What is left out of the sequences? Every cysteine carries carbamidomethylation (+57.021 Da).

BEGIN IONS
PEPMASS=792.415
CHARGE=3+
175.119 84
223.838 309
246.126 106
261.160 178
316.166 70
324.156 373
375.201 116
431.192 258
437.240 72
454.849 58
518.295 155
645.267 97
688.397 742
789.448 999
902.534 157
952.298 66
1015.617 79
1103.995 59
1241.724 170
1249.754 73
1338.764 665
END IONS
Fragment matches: 175.119: y1+; 518.295: y4+; 688.397: y6+; 789.448: y7+; 902.534: y8+; 1015.617: y9+; 1241.724: y11+; 1338.764: y12+; 261.160: b2+; 375.201: b3+; 316.166: int. PAF; 324.156: int. PPE; 431.192: int. PAFD; 437.240: int. PPEL
Proposed sequence: IFNPAFDMTPPELITGIITER
Confidence in the match: confident, 99%
Mods: none
Molecular formula: C109H171N25O32S
Cleavages seen: 10 of 20
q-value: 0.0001
From protein: Putative methylthioribose-1-phosphate isomerase (mtnA, A0A060HVE8)
Residues the ladder does not order: I1-F2, P4-T9, P11-E12, G16-I17, I18-E20

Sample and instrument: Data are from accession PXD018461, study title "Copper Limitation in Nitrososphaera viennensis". The sample is from Nitrososphaera viennensis EN76. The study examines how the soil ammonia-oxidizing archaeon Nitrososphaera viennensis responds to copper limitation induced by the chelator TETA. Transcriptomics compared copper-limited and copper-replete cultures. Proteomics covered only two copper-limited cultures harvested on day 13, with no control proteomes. Recorded for this sample: strain: EN76; material: cells; treatment: copper limitation (TETA chelator); time: 13 days; extract: TRIzol protein extract. Enzyme: trypsin. MS used: Q Exactive Plus. Multiply charged fragments may be listed at their singly charged m/z, since the data were charge-deconvoluted.